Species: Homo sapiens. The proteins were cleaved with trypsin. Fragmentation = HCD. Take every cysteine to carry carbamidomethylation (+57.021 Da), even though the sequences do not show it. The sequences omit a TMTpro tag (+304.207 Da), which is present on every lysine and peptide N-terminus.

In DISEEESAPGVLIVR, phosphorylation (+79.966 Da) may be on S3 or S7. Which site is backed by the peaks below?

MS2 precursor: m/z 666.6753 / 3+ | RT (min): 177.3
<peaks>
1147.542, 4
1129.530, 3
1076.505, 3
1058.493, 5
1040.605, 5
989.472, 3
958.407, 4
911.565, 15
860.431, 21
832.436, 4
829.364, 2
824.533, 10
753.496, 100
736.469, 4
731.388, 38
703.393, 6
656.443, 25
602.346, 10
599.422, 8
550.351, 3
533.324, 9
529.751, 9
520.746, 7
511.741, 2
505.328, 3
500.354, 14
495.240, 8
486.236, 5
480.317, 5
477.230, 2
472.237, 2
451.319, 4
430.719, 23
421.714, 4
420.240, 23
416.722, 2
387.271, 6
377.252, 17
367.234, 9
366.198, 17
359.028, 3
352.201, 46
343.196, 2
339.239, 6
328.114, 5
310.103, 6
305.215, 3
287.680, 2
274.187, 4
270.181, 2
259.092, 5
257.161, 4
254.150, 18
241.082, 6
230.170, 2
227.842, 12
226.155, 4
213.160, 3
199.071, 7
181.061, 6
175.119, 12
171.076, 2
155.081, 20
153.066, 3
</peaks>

On the basis of y9 at 911.565, b5 at 958.407 and y10 at 1040.605, the site that fits is S3, not S7. The site is S3: DIS[Phospho]EEESAPGVLIVR.

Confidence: 99%
Peak annotations: 175.119 [y1 +R]; 274.187 [y2 +V]; 387.271 [y3 +I]; 500.354 [y4 +L]; 599.422 [y5 +V]; 656.443 [y6 +G]; 753.496 [y7 +P]; 377.252 [y7++]; 824.533 [y8 +A]; 911.565 [y9 +S]; 1040.605 [y10 +E]; 420.240 [b1 +D]; 533.324 [b2 +I]; 829.364 [b4 +S[Phospho]E]; 958.407 [b5 +E]; 257.161 [y2-NH3]; 736.469 [y7-NH3]; 602.346 [b3-H3PO4]; 731.388 [b4-H3PO4]; 860.431 [b5-H3PO4]; 989.472 [b6-H3PO4]; 1076.505 [b7-H3PO4]; 1147.542 [b8-H3PO4]; 505.328 [a2]; 155.081 [int PG]; 213.160 [int VL]; 241.082 [int EE-H2O]; 254.150 [int PGV]; 259.092 [int EE]; 270.181 [int GVL]; 367.234 [int PGVL]; 480.317 [int PGVLI]; 305.215 [tag ion]